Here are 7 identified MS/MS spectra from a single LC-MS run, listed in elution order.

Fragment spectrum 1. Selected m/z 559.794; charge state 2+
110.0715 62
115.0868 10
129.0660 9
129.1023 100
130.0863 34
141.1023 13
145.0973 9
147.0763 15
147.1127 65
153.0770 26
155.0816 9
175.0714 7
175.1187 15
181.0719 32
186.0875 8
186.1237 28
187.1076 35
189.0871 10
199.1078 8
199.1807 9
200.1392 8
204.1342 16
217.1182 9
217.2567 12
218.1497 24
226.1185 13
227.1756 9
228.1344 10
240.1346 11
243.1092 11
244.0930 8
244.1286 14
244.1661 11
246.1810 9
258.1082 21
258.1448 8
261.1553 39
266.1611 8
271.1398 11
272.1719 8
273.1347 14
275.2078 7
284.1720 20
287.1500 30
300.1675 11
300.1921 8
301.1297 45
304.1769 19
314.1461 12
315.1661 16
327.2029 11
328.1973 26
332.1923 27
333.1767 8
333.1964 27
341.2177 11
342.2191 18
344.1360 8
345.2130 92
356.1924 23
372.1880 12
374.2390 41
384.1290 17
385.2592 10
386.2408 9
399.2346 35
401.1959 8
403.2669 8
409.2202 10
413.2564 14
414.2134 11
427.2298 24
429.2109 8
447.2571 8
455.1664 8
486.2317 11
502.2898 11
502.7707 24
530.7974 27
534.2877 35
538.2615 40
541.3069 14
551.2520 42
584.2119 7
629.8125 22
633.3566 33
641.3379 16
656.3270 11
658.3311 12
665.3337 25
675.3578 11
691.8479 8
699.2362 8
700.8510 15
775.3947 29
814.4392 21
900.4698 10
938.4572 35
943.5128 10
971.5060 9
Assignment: GGEK[GG]VSSNVK (confidence 0.90)
Intensity explained: 17%
Annotation: y1-H2O at 129.1023 | y1 at 147.1127 | y5 at 534.2877 | y1-NH3 at 130.0863 | y6 at 633.3566 | y8++ at 502.7707 | b4 at 486.2317 | y2 at 246.1810 | b3 at 244.0930 | y4 at 447.2571

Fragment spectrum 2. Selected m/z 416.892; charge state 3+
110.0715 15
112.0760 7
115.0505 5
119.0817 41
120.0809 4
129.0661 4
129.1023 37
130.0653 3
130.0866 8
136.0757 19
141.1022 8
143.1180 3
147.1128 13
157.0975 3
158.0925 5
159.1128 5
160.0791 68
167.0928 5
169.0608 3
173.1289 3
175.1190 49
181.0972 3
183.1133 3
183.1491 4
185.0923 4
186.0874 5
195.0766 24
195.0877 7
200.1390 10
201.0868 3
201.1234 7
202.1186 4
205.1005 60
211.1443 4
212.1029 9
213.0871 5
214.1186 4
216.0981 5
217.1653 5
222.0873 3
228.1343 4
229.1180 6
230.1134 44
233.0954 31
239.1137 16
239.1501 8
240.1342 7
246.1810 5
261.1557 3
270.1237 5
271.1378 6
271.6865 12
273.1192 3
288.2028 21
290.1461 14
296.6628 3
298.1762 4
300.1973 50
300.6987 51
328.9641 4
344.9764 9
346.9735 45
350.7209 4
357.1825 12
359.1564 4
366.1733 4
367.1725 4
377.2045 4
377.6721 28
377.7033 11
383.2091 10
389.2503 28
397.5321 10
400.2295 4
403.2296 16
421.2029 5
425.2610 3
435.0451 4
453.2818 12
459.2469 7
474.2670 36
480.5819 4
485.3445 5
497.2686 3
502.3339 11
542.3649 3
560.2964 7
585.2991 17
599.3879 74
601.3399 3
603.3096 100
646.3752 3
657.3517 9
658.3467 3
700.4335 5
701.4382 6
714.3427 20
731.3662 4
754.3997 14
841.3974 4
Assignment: THQKPPTFHR (confidence 0.90)
Intensity explained: 12%
Annotation: y1 at 175.1190 | b2 at 239.1137 | imm H at 110.0715 | y6 at 754.3997 | y6++ at 377.7033 | y9+++ at 383.2091 | y5 at 657.3517 | y4 at 560.2964 | y3 at 459.2469 | y1-NH3 at 158.0925 | b3 at 367.1725 | imm F at 120.0809 | b5++ at 296.6628 | y8-NH3++ at 497.2686
Likely also present: TQEAIDR/2 at m/z 416.71, with b2 at 230.1134 | y2 at 290.1461 | b3 at 359.1564 | y3 at 403.2296 | y4 at 474.2670 | y5 at 603.3096 | y6 at 731.3662

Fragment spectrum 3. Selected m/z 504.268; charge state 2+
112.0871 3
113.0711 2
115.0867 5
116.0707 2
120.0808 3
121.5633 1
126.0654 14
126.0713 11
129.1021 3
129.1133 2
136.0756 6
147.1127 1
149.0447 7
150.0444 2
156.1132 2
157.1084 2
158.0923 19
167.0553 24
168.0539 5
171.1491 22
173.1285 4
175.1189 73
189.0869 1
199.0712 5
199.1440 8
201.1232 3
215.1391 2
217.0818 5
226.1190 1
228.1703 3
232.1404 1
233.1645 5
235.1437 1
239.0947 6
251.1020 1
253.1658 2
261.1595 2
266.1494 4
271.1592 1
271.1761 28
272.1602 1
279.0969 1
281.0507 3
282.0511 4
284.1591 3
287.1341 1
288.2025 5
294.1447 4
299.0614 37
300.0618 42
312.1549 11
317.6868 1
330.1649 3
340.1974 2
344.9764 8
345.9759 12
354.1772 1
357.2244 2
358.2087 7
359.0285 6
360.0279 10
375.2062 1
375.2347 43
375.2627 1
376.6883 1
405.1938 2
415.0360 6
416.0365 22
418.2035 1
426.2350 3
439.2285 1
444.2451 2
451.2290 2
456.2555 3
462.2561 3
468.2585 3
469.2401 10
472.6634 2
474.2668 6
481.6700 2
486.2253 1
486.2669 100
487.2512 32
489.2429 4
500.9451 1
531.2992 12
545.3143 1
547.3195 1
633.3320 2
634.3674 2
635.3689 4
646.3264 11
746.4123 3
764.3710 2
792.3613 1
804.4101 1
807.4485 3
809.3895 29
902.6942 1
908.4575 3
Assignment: VVYDGK[GG]GR (confidence 0.99)
Intensity explained: 24%
Annotation: y1 at 175.1189 | y6 at 809.3895 | a2 at 171.1491 | y1-NH3 at 158.0923 | y4 at 531.2992 | y5 at 646.3264 | b2 at 199.1440 | imm Y at 136.0756 | imm R-NH3 at 112.0871 | y7 at 908.4575 | y1-H2O at 157.1084 | y6++ at 405.1938 | imm R at 129.1133 | y6-NH3 at 792.3613 | y2 at 232.1404

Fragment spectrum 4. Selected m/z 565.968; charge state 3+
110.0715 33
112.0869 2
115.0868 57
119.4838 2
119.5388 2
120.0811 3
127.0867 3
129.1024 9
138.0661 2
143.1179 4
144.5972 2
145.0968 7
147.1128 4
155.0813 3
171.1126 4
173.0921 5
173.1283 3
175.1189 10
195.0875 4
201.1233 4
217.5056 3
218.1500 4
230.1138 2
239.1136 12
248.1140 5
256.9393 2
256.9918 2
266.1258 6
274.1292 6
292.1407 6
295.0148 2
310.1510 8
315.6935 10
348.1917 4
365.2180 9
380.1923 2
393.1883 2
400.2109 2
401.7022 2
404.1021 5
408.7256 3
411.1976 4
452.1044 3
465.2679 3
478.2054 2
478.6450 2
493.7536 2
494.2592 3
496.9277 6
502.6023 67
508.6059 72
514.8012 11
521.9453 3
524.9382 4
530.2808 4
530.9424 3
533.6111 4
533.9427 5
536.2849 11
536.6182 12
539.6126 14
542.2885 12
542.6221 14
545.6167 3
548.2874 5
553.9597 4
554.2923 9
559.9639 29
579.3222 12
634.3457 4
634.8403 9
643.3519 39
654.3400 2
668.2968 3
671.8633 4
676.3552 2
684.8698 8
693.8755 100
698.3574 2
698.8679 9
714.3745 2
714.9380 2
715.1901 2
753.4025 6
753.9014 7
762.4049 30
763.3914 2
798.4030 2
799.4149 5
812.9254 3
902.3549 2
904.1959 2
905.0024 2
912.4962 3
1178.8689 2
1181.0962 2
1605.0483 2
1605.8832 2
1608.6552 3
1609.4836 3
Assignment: ATHTQEVLGEK[GG]GRR (confidence 0.99)
Intensity explained: 57%
Annotation: y11++ at 693.8755 | y12+++ at 508.6059 | y10++ at 643.3519 | imm H at 110.0715 | y12++ at 762.4049 | precursor-H2O+++ at 559.9639 | y13+++ 13C at 542.6221 | y9++ at 579.3222 | int(TH) at 239.1136 | y13+++ at 542.2885 | y8++ at 514.8012 | y1 at 175.1189 | y4++ at 315.6935 | y10-NH3++ at 634.8403 | b3 at 310.1510 | y11-H2O++ at 684.8698 | a2 at 145.0968 | y12-H2O++ 13C at 753.9014 | b3-H2O at 292.1407 | y12-H2O++ at 753.4025 | y6-NH3 at 799.4149 | b2 at 173.0921 | int(LG) at 171.1126 | int(LG-CO) at 143.1179 | y10-H2O++ at 634.3457 | b4 at 411.1976 | y13++ at 812.9254 | y7-NH3 at 912.4962 | y7++ at 465.2679 | b2-H2O at 155.0813 | y6++ at 408.7256 | b6 at 668.2968 | int(TQ) at 230.1138 | imm R-NH3 at 112.0869 | b4-H2O at 393.1883 | y6-NH3++ at 400.2109

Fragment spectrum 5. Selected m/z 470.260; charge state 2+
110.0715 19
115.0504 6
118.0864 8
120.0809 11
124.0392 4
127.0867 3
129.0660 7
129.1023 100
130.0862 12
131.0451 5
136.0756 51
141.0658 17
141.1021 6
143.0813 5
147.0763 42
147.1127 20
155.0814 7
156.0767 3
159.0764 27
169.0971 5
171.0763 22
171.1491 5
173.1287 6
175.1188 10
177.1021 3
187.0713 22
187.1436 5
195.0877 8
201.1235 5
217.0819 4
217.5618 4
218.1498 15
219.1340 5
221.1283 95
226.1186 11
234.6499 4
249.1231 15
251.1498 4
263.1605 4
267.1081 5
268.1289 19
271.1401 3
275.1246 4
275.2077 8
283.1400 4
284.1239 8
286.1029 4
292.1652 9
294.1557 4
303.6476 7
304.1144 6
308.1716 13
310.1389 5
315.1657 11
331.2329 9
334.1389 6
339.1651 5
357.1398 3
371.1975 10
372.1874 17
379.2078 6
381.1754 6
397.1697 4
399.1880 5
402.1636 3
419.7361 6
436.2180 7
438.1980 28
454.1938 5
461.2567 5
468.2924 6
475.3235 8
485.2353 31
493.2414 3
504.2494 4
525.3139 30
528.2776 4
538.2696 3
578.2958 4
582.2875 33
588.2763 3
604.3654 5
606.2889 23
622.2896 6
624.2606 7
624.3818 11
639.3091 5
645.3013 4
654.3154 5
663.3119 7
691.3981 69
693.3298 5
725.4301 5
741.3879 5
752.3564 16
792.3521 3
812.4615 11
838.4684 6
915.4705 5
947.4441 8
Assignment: TFSESLKK (confidence 0.99)
Intensity explained: 31%
Annotation: y1-H2O at 129.1023 | a2 at 221.1283 | y6 at 691.3981 | y1 at 147.1127 | b2 at 249.1231 | y1-NH3 at 130.0862 | imm F at 120.0809 | y4 at 475.3235 | y2 at 275.2077 | int(SES) at 304.1144 | y7 at 838.4684 | y7++ at 419.7361 | y5 at 604.3654 | precursor-H2O++ at 461.2567 | int(SES-H2O) at 286.1029

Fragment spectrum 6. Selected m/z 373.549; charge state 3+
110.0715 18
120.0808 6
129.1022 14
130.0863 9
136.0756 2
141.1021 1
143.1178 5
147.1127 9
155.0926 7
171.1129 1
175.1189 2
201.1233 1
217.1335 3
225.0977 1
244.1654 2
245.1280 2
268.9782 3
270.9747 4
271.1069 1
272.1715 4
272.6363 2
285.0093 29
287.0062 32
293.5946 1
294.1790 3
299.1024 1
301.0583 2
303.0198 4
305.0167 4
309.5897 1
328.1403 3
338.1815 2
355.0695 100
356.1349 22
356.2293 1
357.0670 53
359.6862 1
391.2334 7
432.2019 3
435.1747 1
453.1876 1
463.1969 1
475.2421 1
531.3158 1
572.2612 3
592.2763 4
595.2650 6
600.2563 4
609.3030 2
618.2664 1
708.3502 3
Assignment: SHIHISISPK (confidence 0.90)
Intensity explained: 16%
Annotation: imm H at 110.0715 | y1-H2O at 129.1022 | y1 at 147.1127 | y1-NH3 at 130.0863 | y7++ at 391.2334 | y2 at 244.1654 | b3 at 338.1815 | b4 at 475.2421 | b2 at 225.0977 | y5 at 531.3158

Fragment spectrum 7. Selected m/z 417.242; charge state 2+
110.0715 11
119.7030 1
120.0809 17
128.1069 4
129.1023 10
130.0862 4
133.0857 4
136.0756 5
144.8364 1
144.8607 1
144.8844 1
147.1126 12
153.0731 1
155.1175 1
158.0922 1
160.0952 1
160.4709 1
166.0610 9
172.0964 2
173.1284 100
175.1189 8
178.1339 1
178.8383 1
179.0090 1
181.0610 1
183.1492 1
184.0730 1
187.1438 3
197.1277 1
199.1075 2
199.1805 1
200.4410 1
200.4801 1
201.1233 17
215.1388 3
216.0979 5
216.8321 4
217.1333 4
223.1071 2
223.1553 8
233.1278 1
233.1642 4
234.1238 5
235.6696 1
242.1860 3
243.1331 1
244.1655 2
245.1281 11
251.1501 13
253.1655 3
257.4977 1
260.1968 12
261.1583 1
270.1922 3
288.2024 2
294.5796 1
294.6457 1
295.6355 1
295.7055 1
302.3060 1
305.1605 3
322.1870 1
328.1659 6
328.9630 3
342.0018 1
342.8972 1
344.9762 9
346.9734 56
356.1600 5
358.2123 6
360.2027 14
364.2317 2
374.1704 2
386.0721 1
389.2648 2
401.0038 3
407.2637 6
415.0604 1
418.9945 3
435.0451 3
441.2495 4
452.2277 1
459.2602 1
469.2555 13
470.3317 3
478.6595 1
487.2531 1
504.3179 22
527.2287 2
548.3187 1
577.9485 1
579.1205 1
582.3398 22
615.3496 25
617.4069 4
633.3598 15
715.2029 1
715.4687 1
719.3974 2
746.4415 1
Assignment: SIEPFLK (confidence 0.99)
Intensity explained: 49%
Annotation: a2 at 173.1284 | y5-H2O at 615.3496 | y4 at 504.3179 | imm F at 120.0809 | b2 at 201.1233 | y5 at 633.3598 | y2 at 260.1968 | y1 at 147.1126 | int(PF) at 245.1281 | y1-H2O at 129.1023 | int(PFL) at 358.2123 | y3 at 407.2637 | int(EPF-H2O) at 356.1600 | y1-NH3 at 130.0862 | int(FL-CO) at 233.1642 | int(PF-CO) at 217.1333 | int(IE-CO) at 215.1388 | y2-H2O at 242.1860 | int(EPF) at 374.1704 | int(FL) at 261.1583 | int(IE) at 243.1331 | y6 at 746.4415 | int(IEPF) at 487.2531

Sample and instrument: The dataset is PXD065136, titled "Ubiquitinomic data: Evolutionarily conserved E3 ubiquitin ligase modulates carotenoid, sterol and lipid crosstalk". The sample under study is from Phaffia rhodozyma. Sample details: strain: CBS 6938; genotype: wild type; material: cells; time: 12 h culture; extract: K-ε-GG ubiquitin remnant peptide enrichment. Protease for the digest: trypsin. Spectra from Q Exactive HF-X, fragmentation method HCD.